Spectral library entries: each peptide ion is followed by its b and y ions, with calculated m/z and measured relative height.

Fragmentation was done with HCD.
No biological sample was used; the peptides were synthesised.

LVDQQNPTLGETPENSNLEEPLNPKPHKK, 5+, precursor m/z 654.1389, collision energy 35
147.113	16	y1
213.160	44	b2
275.208	27	y2
328.187	12	b3
367.737	7	y6(2+)
412.267	10	y3
424.759	12	y7(2+)
456.245	14	b4
509.319	100	y4
529.827	53	y9(2+)
584.304	21	b5
594.348	9	y10(2+)
637.414	9	y5
657.681	3	y17(3+)
658.870	17	y11(2+)
698.347	41	b6
715.412	9	y12(2+)
734.467	70	y6
772.433	5	y13(2+)
848.510	25	y7
872.971	4	y15(2+)
896.447	6	b8
937.492	5	y16(2+)
961.594	9	y8
986.018	8	y17(2+)
1058.647	52	y9
1187.690	10	y10
1316.732	6	y11

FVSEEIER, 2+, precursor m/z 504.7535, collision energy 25
175.119	2	y1
247.144	25	b2
304.162	2	y2
334.176	2	b3
338.169	1	y5(2+)
381.685	2	y6(2+)
417.246	3	y3
431.219	1	y7(2+)
463.219	1	b4
546.288	6	y4
592.261	1	b5
675.331	6	y5
705.345	1	b6
762.363	100	y6
834.388	1	b7
861.431	5	y7

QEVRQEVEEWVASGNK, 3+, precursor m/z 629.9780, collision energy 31
147.113	12	y1
258.108	5	b2
261.156	10	y2
318.177	19	y3
357.177	3	b3
385.693	14	b6(2+)
405.209	39	y4
476.246	98	y5
499.749	6	b8(2+)
513.278	6	b4
564.270	13	b9(2+)
575.315	69	y6
624.299	100	y11(2+)
761.394	47	y7
766.379	4	y13(2+)
770.379	19	b6
815.913	20	y14(2+)
869.448	14	b7
880.434	9	y15(2+)
890.437	35	y8
998.490	17	b8
1019.479	25	y9
1118.548	3	y10
1127.533	42	b9
1313.612	3	b10

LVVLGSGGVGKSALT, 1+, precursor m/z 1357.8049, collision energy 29
213.160	12	b2
312.228	26	b3
425.312	7	b4
482.334	7	b5
519.314	19	y5
576.335	59	y6
626.387	7	b7
675.404	17	y7
683.409	40	b8
732.425	23	y8
782.477	41	b9
789.446	36	y9
839.499	12	b10
876.479	22	y10
933.500	60	y11
967.594	20	b11
1046.584	35	y12
1054.625	49	b12
1125.663	65	b13
1145.652	34	y13
1238.747	100	b14

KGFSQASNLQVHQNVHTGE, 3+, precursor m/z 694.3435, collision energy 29
148.060	19	y1
186.124	7	b2
205.082	13	y2
274.645	1	b5(2+)
306.130	32	y3
310.164	2	b6(2+)
333.192	8	b3
353.680	1	b7(2+)
410.701	5	b8(2+)
420.224	3	b4
443.188	29	y4
461.212	27	y8(2+)
467.243	16	b9(2+)
510.746	9	y9(2+)
531.272	8	b10(2+)
542.257	4	y5
548.283	6	b5
574.776	2	y10(2+)
580.807	3	b11(2+)
619.320	10	b6
631.318	4	y11(2+)
649.336	15	b12(2+)
656.300	12	y6
688.339	100	y12(2+)
706.352	7	b7
713.365	13	b13(2+)
731.855	6	y13(2+)
767.374	15	y14(2+)
770.387	31	b14(2+)
784.358	15	y7
819.921	55	b15(2+)
831.403	4	y15(2+)
874.919	15	y16(2+)
888.450	19	b16(2+)
921.417	25	y8
933.479	14	b9
938.974	1	b17(2+)
948.453	3	y17(2+)
976.964	10	y18(2+)
1020.486	10	y9
1061.537	12	b10
1148.544	3	y10
1160.606	10	b11